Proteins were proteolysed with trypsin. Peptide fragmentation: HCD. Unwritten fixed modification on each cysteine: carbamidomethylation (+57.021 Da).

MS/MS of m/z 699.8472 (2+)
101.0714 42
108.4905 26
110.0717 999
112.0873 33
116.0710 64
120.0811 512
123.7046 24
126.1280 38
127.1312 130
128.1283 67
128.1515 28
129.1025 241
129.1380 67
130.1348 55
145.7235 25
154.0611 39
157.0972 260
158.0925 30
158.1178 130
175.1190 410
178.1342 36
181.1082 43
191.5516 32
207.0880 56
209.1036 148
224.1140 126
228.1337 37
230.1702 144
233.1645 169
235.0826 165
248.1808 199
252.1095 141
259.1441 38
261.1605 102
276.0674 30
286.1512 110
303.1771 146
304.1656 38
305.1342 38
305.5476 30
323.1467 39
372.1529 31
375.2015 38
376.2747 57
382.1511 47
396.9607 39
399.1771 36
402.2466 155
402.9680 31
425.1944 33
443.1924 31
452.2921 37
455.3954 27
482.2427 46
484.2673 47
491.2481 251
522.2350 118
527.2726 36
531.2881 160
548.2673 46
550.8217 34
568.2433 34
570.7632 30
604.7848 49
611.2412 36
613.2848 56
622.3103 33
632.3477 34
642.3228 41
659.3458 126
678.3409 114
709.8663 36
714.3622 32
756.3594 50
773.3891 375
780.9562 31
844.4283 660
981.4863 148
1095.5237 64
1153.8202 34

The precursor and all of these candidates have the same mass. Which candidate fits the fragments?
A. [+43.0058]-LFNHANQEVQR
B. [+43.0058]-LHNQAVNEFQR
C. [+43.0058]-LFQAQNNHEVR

Option A: [+43.0058]-LFNHANQEVQR.

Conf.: 99%
Interpreted peaks: imm(H) = 110.07, y7 = 844.43, imm(F) = 120.08, y1 = 175.12, y6 = 773.39, b1 = 157.10, y8^2+ = 491.25, a1 = 129.10, y4 = 531.29, y3 = 402.25, y8 = 981.49, int HA = 209.10, y2 = 303.18, int NH = 252.11, y5 = 659.35, int NH-28 = 224.11, b2-18 = 286.15, y9 = 1095.52, y10-17^2+ = 613.28, y6-17 = 756.36, y9^2+ = 548.27, y8-18^2+ = 482.24, int HA-28 = 181.11, imm(Q) = 101.07, y5-17 = 642.32, int NHA = 323.15, b2 = 304.17, int VQ = 228.13, int FNH = 399.18, imm(R-17) = 112.09, int NQE = 372.15, y1-17 = 158.09